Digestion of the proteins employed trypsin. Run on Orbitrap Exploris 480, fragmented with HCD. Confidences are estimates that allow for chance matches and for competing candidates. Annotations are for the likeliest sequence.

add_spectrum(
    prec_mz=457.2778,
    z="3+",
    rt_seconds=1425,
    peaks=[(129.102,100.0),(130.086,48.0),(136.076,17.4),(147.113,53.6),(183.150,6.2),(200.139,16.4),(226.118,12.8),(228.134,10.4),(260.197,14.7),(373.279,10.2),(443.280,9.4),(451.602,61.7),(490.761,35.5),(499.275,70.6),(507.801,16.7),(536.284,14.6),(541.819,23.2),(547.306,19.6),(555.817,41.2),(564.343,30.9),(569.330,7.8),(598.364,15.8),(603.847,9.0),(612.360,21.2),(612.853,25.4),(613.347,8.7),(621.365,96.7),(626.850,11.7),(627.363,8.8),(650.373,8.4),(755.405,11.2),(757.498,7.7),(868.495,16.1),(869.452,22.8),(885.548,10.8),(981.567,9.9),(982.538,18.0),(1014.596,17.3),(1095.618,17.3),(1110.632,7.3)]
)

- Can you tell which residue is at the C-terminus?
  It is lysine (K).

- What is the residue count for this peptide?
  11 amino acid residues.

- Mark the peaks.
  147.113 y1; 260.197 y2; 373.279 y3; 757.498 y6; 885.548 y7; 443.280 y7(2+); 1014.596 y8; 507.801 y8(2+); 564.343 y9(2+); 621.365 y10(2+); 499.275 b8(2+); 1110.632 b9; 555.817 b9(2+); 612.360 b10(2+); 129.102 y1-H2O; 130.086 y1-NH3; 612.853 y10-NH3(2+); 226.118 b2-NH3; 490.761 b8-NH3(2+); 547.306 b9-NH3(2+); 603.847 b10-NH3(2+); 451.602 p-NH3(3+); 200.139 int(NL-CO); 228.134 int(NL)

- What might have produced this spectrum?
  KNLEQIRDILK (prob. 99%)

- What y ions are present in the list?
  y1, y2, y3, y6, y7, y8, y9 and y10.